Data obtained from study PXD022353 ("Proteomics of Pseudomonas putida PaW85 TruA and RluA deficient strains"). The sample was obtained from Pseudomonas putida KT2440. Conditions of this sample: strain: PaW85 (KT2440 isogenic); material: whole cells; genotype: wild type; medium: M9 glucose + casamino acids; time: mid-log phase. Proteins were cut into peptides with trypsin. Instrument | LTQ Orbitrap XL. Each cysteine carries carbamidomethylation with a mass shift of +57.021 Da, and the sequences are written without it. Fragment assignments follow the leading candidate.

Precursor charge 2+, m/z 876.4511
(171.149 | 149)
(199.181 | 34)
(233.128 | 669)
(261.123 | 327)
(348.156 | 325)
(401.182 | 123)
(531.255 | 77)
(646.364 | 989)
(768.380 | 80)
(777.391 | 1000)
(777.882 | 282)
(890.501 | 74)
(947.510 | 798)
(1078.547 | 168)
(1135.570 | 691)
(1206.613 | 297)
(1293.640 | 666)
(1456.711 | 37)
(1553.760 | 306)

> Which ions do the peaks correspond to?
m/z 171.15: a2+
m/z 233.13: int. PY-CO
m/z 261.12: int. PY
m/z 348.16: int. PYS
m/z 646.36: y6+
m/z 768.38: y15-H2O++
m/z 777.39: y15++
m/z 890.50: y8+
m/z 947.51: y9+
m/z 1078.55: y10+
m/z 1135.57: y11+
m/z 1206.61: y12+
m/z 1293.64: y13+
m/z 1456.71: y14+
m/z 1553.76: y15+

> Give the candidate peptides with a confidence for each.
#1 VVPYSAGMGLMPGGIFR [confident, 99%]

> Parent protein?
5-aminovalerate aminotransferase DavT (davT, Q88RB9), residues 153 to 169.